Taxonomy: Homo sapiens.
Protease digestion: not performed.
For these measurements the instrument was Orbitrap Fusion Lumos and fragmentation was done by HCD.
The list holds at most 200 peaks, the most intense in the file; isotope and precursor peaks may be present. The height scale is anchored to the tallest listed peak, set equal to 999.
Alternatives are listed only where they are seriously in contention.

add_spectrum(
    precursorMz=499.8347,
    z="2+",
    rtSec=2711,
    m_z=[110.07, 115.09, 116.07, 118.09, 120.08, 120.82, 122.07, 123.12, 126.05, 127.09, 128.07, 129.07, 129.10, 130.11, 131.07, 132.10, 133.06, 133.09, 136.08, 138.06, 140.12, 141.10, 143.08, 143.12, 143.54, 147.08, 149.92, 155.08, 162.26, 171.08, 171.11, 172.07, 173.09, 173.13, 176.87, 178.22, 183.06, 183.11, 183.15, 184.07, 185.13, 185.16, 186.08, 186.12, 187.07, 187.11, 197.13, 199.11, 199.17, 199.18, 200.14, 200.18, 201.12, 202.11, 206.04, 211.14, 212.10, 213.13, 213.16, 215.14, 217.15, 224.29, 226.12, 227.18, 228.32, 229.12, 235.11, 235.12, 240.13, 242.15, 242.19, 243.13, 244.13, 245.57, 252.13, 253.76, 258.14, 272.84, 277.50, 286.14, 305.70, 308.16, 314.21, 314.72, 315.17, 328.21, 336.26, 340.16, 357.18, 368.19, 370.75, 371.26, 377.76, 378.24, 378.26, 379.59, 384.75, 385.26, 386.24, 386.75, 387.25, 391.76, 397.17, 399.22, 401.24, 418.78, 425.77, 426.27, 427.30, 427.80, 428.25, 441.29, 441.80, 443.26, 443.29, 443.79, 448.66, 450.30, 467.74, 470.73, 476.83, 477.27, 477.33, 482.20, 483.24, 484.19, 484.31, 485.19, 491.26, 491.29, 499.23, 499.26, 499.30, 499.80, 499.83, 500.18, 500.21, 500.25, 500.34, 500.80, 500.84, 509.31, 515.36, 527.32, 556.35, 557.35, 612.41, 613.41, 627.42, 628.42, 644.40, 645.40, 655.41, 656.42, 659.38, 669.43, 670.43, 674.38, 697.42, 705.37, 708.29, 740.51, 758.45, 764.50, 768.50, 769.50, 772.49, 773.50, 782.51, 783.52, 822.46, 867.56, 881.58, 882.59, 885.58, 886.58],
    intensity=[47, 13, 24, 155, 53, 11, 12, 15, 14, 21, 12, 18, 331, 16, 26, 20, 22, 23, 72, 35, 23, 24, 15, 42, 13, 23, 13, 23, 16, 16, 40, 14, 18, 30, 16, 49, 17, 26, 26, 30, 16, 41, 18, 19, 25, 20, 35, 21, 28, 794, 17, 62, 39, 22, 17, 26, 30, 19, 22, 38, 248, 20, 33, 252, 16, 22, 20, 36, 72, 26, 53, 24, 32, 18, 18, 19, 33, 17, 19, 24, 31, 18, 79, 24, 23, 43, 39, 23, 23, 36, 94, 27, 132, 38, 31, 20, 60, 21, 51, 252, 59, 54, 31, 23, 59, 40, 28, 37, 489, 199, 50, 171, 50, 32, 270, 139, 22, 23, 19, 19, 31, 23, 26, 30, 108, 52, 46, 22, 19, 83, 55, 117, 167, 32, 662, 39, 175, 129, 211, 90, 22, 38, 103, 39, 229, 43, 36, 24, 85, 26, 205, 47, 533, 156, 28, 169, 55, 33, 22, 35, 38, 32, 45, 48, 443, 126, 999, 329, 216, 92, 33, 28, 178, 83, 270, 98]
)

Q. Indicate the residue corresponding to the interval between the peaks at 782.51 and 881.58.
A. Gap: 99.07 | Match: valine (V) | Residue mass: 99.07

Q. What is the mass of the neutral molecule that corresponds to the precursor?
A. Using (m/z − 1.00728) × 2, the mass is 997.655 Da.

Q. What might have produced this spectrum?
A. ILKEKGIVV, almost certain

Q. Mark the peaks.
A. y1 = 118.09, int GI-28 = 143.12, int GI = 171.11, int IV-28 = 185.16, int KG = 186.12, a2 = 199.18, a2 M+1 = 200.18, int IV = 213.16, y2 = 217.15, b2 = 227.18, int KE-18 = 240.13, int LK = 242.19, int KE = 258.14, int EKG = 315.17, y7-17^2 = 378.24, int KEK = 386.24, y7^2 = 386.75, y7^2 M+1 = 387.25, b7^2 = 391.76, int EKGI = 428.25, b8^2 = 441.29, b8^2 M+1 = 441.80, int KEKG = 443.26, y8^2 = 443.29, y8^2 M+1 = 443.79, b4 = 484.31, precursor^2 = 499.83, y5 = 515.36, b5 = 612.41, b5 M+1 = 613.41, y6 = 644.40, y6 M+1 = 645.40, b6 = 669.43, b6 M+1 = 670.43, b7-18 = 764.50, y7 = 772.49, y7 M+1 = 773.50, b7 = 782.51, b7 M+1 = 783.52, y8-18 = 867.56, b8 = 881.58, b8 M+1 = 882.59, y8 = 885.58, y8 M+1 = 886.58

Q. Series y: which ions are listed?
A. y1, y2, y5, y6, y7 and y8.

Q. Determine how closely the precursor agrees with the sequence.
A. Theory gives m/z 499.8341; the error is then +1.3 ppm.

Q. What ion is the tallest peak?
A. What appears at m/z 772.49 is y7, namely the last 7 residues (KEKGIVV), charge 1+.